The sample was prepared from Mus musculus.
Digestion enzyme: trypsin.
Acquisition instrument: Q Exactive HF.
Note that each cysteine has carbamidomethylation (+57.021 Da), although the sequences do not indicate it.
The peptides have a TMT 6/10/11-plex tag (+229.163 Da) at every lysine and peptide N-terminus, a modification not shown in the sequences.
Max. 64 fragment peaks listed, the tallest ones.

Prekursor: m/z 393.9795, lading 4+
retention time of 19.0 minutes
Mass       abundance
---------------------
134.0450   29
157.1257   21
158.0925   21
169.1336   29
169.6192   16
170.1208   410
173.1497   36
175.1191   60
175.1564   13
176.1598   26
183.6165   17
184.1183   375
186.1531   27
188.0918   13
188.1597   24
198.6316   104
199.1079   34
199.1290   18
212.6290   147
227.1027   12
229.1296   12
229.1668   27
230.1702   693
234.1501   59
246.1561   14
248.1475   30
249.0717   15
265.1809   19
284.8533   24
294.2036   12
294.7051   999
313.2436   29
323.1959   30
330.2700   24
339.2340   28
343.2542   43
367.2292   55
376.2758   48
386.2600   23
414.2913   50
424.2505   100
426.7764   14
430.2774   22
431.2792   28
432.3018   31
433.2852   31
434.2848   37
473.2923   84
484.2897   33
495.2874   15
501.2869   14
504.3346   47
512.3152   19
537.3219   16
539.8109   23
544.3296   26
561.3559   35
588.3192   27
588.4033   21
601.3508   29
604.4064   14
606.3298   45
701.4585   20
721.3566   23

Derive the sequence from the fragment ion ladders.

Precursor m/z 393.9795, charge 4+, neutral mass 1571.889 Da.

The y series is read from the C-terminus and starts from water plus a proton (19.018):
y1 134.0450: +115.0272 = D
y2 249.0717: +115.0267 = D
y3 606.3298: +357.2581 = K(+229.16)
y4 721.3566: +115.0268 = D
MH+ minus the last y ion: 851.54 = an unread stretch

b-ion ladder, read starting at the N-terminus, from a single proton (1.007):
b1 367.2292: +366.2219 = H with the terminal +229.16
b2 424.2505: +57.0213 = G
b3 495.2874: +71.0369 = A

Between the cleavages of b 495.2874 and y 721.3566, by the precursor mass: 357.26 = K(+229.16)

HGAKDKDD is the matched peptide, and its calculated mass is 1571.888 Da.

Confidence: almost certain, 99%
Ions assigned: y1 at 134.05; b1 2+ at 184.12; b2 2+ at 212.63; tag ion at 230.17; b3 2+ at 248.15; y2 at 249.07; b4 3+ at 284.85; b5 3+ at 323.20; a1 at 339.23; b1 at 367.23; b2 at 424.25; b4 2+ at 426.78; b5 2+ at 484.29; b3 at 495.29; y5 2+ at 539.81; AKD internal at 544.33; y3-H2O at 588.32; GAKD internal at 601.35; y3 at 606.33; y4 at 721.36